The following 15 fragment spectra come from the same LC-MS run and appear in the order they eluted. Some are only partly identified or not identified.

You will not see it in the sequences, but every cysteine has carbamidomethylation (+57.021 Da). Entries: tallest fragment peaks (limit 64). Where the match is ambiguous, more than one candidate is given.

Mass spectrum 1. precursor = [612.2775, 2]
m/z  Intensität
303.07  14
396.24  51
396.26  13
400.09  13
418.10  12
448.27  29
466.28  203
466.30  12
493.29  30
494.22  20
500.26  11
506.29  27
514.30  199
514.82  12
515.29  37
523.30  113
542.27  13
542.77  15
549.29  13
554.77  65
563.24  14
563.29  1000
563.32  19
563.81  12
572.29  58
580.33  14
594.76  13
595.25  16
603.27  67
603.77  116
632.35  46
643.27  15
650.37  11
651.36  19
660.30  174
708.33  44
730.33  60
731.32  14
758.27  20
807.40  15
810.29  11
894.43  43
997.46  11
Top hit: RRT[Phospho]PS[Phospho]PPPR
ID confidence: good, 90%
Modifications: phosphorylation on T3 and phosphorylation on S5 | Share of listed intensity explained: 66%
Peak labels:
- 466.28: y4
- 730.33: y6
- 494.22: b3
- 758.27: b5
- 448.27: y4-H2O
- 632.35: y6-H3PO4
- 396.24: b3-H3PO4
- 660.30: b5-H3PO4
- 563.29: precursor-H3PO4(2+)
- 603.27: precursor-H2O(2+)
- 603.77: precursor-NH3(2+)

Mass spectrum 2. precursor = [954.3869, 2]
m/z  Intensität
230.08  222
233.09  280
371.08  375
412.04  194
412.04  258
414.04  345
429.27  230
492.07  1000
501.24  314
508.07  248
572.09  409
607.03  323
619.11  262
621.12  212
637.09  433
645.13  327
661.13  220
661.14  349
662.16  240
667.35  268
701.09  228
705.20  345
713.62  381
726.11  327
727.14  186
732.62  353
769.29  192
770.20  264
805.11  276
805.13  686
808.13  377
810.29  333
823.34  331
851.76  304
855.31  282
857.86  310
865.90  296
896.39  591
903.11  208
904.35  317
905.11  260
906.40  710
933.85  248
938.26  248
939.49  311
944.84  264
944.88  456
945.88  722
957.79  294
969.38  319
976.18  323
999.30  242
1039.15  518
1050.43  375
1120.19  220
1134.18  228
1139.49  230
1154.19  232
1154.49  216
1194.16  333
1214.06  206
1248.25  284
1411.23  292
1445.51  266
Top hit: RQSS[Phospho]GSATNVAST[Phospho]PDNR
ID confidence: speculative, 20%
Runners-up: RQS[Phospho]SGSATNVAST[Phospho]PDNR - speculative, 15%; RQSSGS[Phospho]ATNVAST[Phospho]PDNR - speculative, 15%; RQSS[Phospho]GSATNVAS[Phospho]TPDNR - speculative, 10%
Peak labels, assuming the first:
- 501.24: y4
- 769.29: y6
- 1154.49: y10
- 969.38: b9
- 1139.49: b11
- 1050.43: b10-H2O
- 945.88: precursor-NH3(2+)

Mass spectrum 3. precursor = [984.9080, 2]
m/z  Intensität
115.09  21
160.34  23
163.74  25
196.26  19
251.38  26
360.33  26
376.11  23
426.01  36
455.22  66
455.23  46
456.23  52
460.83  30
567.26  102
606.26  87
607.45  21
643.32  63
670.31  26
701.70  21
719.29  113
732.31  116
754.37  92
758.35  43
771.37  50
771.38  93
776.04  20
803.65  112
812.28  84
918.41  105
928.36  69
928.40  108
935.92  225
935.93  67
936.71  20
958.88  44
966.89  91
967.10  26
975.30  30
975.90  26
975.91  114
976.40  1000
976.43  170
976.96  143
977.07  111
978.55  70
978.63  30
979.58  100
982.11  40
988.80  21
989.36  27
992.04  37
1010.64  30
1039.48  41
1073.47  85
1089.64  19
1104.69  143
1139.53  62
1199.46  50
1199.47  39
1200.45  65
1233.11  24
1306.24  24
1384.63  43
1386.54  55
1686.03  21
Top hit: QPASAQSTPSTT[Phospho]PHSS[Phospho]PK
ID confidence: speculative, 35%
Runners-up: QPASAQSTPS[Phospho]TTPHSS[Phospho]PK - speculative, 15%; QPASAQSTPSTT[Phospho]PHS[Phospho]SPK - speculative, 10%; QPASAQSTPSTTPHS[Phospho]S[Phospho]PK - speculative, 5%
Peak labels, assuming the first:
- 732.31: y6
- 1386.54: y12
- 455.23: b5
- 670.31: b7
- 771.37: b8
- 1039.48: b11-NH3
- 1139.53: b12-H3PO4
- 935.92: precursor-H3PO4(2+)
- 975.91: precursor-H2O(2+)
- 976.40: precursor-NH3(2+)

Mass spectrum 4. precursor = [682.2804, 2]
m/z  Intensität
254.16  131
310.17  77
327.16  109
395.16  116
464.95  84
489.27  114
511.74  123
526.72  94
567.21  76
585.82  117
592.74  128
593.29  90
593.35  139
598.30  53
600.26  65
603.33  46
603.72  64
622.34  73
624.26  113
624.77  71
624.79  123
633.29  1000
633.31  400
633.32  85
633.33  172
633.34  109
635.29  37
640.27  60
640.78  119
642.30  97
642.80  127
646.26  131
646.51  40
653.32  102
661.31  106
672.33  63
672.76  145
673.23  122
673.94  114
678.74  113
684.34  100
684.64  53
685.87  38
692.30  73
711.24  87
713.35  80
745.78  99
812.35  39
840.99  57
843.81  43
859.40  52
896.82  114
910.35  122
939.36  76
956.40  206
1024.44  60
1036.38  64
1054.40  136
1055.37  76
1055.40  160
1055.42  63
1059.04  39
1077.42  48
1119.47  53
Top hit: S[Phospho]REGNSVEDYK
ID confidence: tentative, 50%
Runners-up: SREGNS[Phospho]VEDYK - tentative, 40%
Peak labels, assuming the first:
- 310.17: y2
- 653.32: y5
- 327.16: y5(2+)
- 711.24: b6
- 939.36: b8
- 1054.40: b9
- 956.40: b9-H3PO4
- 1036.38: b9-H2O
- 1119.47: b10-H3PO4
- 633.29: precursor-H3PO4(2+)
- 1055.40: b9 13C

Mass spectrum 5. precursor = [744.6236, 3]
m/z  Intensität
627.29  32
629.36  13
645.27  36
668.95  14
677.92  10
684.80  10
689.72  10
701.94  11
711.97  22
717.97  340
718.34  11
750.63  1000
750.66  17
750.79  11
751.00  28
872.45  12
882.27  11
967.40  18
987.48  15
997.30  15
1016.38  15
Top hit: unassigned

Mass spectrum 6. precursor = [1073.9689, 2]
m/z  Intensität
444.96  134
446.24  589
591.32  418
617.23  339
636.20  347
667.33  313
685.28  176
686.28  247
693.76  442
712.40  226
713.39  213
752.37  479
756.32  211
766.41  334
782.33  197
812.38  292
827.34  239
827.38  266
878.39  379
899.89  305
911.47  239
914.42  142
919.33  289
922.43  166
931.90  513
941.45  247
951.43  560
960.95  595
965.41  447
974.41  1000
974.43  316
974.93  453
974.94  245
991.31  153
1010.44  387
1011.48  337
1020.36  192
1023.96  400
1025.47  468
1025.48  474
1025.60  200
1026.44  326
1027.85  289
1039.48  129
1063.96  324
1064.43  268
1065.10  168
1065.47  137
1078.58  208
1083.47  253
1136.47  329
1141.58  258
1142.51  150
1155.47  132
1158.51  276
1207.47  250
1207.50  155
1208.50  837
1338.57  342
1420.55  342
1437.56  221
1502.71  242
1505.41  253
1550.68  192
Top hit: GAAPEGDSAALAEES[Phospho]PPAPSSR
ID confidence: good, 90%
Modifications: phosphorylation on S15 | Share of listed intensity explained: 24%
Peak labels:
- 446.24: y4
- 1136.47: y10
- 1207.50: y11
- 974.43: y19(2+)
- 685.28: b8
- 756.32: b9
- 827.34: b10
- 1011.48: b12
- 812.38: y17-H3PO4(2+)
- 965.41: y19-H2O(2+)
- 960.95: y20-H3PO4(2+)
- 922.43: b11-H2O
- 1338.57: b15-H3PO4
- 1065.47: precursor-NH3(2+)
- 974.93: y19(2+) 13C

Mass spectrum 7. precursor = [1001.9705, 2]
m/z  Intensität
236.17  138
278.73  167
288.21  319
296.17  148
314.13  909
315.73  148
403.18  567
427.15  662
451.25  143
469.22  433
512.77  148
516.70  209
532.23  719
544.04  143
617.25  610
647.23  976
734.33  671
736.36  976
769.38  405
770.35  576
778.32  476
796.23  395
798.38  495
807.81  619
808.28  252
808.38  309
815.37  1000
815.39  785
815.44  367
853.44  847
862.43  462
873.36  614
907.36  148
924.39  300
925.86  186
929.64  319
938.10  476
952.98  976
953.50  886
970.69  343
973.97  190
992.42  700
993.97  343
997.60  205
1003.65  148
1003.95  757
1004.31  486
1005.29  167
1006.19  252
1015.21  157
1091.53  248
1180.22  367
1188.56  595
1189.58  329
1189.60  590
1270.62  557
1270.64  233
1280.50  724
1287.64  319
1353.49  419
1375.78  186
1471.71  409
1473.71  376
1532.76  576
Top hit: SLDSEPSVPSAAKPPS[Phospho]PEK
ID confidence: fair, 70%
Runners-up: SLDSEPSVPS[Phospho]AAKPPSPEK - speculative, 15%
Peak labels, assuming the first:
- 1188.56: y11
- 1287.64: y12
- 1471.71: y14
- 736.36: y14(2+)
- 403.18: b4
- 532.23: b5
- 815.37: b8
- 1532.76: b16-H3PO4
- 952.98: precursor-H3PO4(2+)
- 314.13: SEP internal

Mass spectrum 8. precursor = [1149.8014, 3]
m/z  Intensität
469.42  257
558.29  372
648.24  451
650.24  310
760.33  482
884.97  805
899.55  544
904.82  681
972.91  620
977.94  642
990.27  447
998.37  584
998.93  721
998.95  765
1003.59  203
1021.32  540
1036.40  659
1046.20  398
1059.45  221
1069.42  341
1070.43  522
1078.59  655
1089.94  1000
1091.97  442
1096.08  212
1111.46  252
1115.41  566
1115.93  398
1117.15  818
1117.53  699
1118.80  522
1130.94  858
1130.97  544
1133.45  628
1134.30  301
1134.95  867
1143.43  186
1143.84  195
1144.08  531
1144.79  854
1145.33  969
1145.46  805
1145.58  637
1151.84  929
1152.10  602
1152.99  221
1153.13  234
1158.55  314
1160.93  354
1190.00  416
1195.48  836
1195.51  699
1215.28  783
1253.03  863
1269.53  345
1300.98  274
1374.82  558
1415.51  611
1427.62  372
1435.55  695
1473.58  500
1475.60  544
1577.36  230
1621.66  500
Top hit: REESPMDVDQPS[Phospho]PSAQDTQSIASDGT[Phospho]PQGEK
ID confidence: tentative, 50%
Runners-up: REESPMDVDQPS[Phospho]PSAQDTQSIAS[Phospho]DGTPQGEK - speculative, 25%
Peak labels, assuming the first:
- 558.29: y5
- 998.37: y9
- 1069.42: y10
- 1269.53: y12
- 998.93: y19(2+)
- 1130.97: y21(2+)
- 1473.58: y27(2+)
- 1059.45: b9
- 1089.94: b19(2+)
- 1133.45: b20(2+)
- 1190.00: b21(2+)
- 1253.03: y24-H3PO4(2+)
- 1117.15: precursor-H3PO4(3+)
- 648.24: PS[Phospho]PSAQ internal

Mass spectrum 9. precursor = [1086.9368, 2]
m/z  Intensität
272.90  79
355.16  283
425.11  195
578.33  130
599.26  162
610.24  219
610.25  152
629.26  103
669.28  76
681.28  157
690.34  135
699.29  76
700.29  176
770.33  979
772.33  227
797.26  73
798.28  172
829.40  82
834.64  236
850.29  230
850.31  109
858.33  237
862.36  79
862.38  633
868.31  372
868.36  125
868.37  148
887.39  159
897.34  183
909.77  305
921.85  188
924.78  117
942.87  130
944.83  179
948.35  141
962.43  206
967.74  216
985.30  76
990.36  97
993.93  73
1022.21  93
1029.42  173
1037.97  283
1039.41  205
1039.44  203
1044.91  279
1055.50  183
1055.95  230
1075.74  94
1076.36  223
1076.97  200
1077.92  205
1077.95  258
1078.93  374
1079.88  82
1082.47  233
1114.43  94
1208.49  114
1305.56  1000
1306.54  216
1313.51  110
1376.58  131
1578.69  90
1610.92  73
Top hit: S[Phospho]QEATEAAPSCVGDMADTPR
ID confidence: good, 90%
Modifications: phosphorylation on S1 | Share of listed intensity explained: 32%
Peak labels:
- 862.38: y8
- 1208.49: y11
- 1305.56: y12
- 1376.58: y13
- 425.11: b3
- 797.26: b7
- 868.31: b8
- 699.29: b7-H3PO4
- 770.33: b8-H3PO4
- 850.29: b8-H2O
- 1114.43: b11-H3PO4
- 1077.92: precursor-H2O(2+)

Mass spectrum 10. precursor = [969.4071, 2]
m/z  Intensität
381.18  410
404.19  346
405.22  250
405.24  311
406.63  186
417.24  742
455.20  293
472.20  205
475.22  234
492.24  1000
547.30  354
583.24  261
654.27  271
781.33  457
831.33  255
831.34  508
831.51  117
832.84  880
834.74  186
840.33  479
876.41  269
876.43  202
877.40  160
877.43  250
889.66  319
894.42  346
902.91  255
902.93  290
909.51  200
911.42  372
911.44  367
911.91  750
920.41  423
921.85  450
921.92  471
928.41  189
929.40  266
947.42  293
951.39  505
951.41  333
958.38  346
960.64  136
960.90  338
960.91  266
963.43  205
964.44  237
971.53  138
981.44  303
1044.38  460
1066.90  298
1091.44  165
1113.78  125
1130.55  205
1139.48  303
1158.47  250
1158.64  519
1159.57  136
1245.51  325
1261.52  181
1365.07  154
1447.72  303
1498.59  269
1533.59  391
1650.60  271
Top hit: YIQSSDSISS[Phospho]DEEELR
ID confidence: good, 90%
Runners-up: YIQSSDSIS[Phospho]SDEEELR - speculative, 10%
Modifications: phosphorylation on S10 | Share of listed intensity explained: 29%
Peak labels, assuming the first:
- 417.24: y3
- 1044.38: y8
- 1533.59: y13
- 831.33: y14(2+)
- 492.24: b4
- 781.33: b7
- 894.42: b8
- 981.44: b9
- 1650.60: b14
- 475.22: b4-NH3
- 876.41: b8-H2O
- 877.40: b8-NH3
- 963.43: b9-H2O
- 964.44: b9-NH3
- 920.41: precursor-H3PO4(2+)
- 960.90: precursor-NH3(2+)

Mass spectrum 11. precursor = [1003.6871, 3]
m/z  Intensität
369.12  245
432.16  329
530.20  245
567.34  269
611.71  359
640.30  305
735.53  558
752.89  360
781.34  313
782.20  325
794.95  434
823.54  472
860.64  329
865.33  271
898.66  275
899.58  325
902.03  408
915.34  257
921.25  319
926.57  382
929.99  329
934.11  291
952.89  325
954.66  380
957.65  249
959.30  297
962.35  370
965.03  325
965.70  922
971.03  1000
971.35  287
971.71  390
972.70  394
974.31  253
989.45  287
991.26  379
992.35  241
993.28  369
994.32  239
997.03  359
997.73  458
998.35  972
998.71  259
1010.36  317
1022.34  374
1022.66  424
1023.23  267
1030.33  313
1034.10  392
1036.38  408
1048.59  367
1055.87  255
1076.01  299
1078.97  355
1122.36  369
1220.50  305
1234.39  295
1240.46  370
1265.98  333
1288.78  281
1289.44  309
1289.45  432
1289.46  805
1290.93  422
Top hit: EGMNPSY[Phospho]DEYADS[Phospho]DEDQHDAYLER
ID confidence: speculative, 15%
Runners-up: EGMNPSY[Phospho]DEY[Phospho]ADSDEDQHDAYLER - speculative, 10%; EGMNPSYDEY[Phospho]ADS[Phospho]DEDQHDAYLER - speculative, 10%; EGMNPSYDEYADS[Phospho]DEDQHDAY[Phospho]LER - speculative, 5%
Peak labels, assuming the first:
- 1289.45: y20(2+)
- 432.16: b4
- 974.31: b8
- 1122.36: b18(2+)
- 1240.46: y20-H3PO4(2+)
- 971.03: precursor-H3PO4(3+)

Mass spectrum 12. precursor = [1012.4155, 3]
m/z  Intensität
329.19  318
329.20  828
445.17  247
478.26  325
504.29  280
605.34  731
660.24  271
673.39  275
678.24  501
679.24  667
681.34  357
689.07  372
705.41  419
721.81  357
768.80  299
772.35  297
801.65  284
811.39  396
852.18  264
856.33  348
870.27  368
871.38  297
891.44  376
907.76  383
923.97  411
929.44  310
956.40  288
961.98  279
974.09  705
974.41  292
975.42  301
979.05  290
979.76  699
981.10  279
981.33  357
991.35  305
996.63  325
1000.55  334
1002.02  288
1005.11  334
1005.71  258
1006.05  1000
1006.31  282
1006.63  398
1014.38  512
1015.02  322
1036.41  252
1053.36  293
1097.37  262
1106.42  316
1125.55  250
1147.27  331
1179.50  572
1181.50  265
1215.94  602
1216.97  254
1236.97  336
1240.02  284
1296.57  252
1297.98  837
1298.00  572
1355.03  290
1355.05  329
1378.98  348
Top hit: TCETGEPMEAESGDTSS[Phospho]EGPAQVYLPGR
ID confidence: speculative, 35%
Runners-up: TCETGEPMEAESGDTS[Phospho]SEGPAQVYLPGR - speculative, 20%; TCETGEPMEAESGDT[Phospho]SSEGPAQVYLPGR - speculative, 5%
Peak labels, assuming the first:
- 329.19: y3
- 605.34: y5
- 1000.55: y9
- 1179.50: y22(2+)
- 678.24: b6
- 1106.42: b10
- 956.40: y18-H2O(2+)
- 660.24: b6-H2O
- 979.76: precursor-H3PO4(3+)

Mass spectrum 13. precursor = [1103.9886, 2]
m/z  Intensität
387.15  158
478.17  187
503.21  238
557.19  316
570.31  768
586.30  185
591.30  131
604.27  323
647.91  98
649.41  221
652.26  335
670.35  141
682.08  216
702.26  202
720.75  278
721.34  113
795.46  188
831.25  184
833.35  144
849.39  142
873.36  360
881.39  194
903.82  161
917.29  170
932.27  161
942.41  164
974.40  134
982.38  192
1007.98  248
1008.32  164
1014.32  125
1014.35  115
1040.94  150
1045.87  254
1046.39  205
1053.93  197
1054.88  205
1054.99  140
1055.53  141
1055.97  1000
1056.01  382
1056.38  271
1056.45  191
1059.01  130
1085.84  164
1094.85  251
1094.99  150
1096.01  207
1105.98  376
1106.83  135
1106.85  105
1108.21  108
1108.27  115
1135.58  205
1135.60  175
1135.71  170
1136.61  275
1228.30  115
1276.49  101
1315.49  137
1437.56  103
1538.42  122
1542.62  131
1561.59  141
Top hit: AASADSTTEGT[Phospho]PADGFTVLSTK
ID confidence: speculative, 30%
Runners-up: AASADSTT[Phospho]EGTPADGFTVLSTK - speculative, 15%; AASADST[Phospho]TEGTPADGFTVLSTK - speculative, 5%
Peak labels, assuming the first:
- 795.46: y7
- 1135.60: y11
- 503.21: b6
- 604.27: b7
- 873.36: b10-H2O
- 974.40: b11-H3PO4
- 1054.99: precursor-H3PO4(2+)
- 1094.99: precursor-H2O(2+)

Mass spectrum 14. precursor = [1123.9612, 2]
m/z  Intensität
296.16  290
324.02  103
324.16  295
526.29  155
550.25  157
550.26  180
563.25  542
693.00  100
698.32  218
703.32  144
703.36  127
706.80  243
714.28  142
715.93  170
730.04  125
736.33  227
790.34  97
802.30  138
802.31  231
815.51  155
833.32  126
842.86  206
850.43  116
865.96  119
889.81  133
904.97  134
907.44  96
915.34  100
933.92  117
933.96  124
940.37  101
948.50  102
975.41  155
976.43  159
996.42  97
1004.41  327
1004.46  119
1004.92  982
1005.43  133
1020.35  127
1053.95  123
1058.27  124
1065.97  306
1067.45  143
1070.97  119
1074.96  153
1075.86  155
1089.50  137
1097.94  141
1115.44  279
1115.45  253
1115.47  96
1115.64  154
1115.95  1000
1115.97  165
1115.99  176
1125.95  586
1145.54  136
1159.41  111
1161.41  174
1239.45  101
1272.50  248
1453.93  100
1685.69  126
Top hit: [Gln->pyro-Glu]-QQPPEPEWIGDGESTS[Phospho]PSDK
ID confidence: tentative, 40%
Runners-up: [Gln->pyro-Glu]-QQPPEPEWIGDGESTSPS[Phospho]DK - speculative, 35%; [Gln->pyro-Glu]-QQPPEPEWIGDGEST[Phospho]SPSDK - speculative, 10%; [Gln->pyro-Glu]-QQPPEPEWIGDGES[Phospho]TSPSDK - speculative, 5%
Peak labels, assuming the first:
- 714.28: y6
- 1159.41: y11
- 1272.50: y12
- 1004.41: y18(2+)
- 563.25: b5
- 975.41: b8
- 1145.54: b10
- 703.32: y7-H3PO4
- 1074.96: precursor-H3PO4(2+)
- 1115.45: precursor-NH3(2+)

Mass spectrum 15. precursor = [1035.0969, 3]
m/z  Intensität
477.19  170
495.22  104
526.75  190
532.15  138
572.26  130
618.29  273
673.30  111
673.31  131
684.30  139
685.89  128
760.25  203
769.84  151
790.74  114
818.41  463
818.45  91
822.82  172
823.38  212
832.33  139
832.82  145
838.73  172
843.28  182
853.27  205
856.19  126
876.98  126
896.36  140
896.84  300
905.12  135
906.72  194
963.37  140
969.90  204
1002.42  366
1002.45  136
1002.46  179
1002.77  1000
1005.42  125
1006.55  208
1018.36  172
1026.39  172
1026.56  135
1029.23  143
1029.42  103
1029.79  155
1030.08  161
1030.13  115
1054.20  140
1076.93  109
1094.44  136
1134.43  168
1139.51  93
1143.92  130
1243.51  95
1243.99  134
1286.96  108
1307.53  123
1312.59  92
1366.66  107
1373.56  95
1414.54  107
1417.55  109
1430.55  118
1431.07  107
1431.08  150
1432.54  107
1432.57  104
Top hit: LEDSEVRSVAS[Phospho]NQS[Phospho]EMEFSSLQDMPK
ID confidence: speculative, 35%
Runners-up: LEDSEVRS[Phospho]VASNQS[Phospho]EMEFSSLQDMPK - speculative, 20%; LEDSEVRS[Phospho]VAS[Phospho]NQSEMEFSSLQDMPK - speculative, 10%; LEDS[Phospho]EVRSVASNQS[Phospho]EMEFSSLQDMPK - speculative, 5%
Peak labels, assuming the first:
- 618.29: y5
- 818.41: y7
- 526.75: y9(2+)
- 1312.59: y11
- 1094.44: y18(2+)
- 1373.56: y23(2+)
- 1431.07: y24(2+)
- 673.30: b6
- 684.30: b12(2+)
- 896.36: b15(2+)
- 1026.39: b17(2+)
- 1243.51: b21(2+)
- 1307.53: b22(2+)
- 1430.55: b24(2+)
- 822.82: b14-H2O(2+)
- 1134.43: b19-H2O(2+)
- 1002.42: precursor-H3PO4(3+)
- 1029.42: precursor-NH3(3+)

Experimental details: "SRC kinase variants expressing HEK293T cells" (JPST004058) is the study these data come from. Sample source (organism): Homo sapiens. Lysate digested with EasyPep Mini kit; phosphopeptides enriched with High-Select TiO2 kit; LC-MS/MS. The sample: strain: HEK293T; material: cell lysate; extract: TiO2 phosphopeptide enrichment. The proteins underwent trypsin digestion.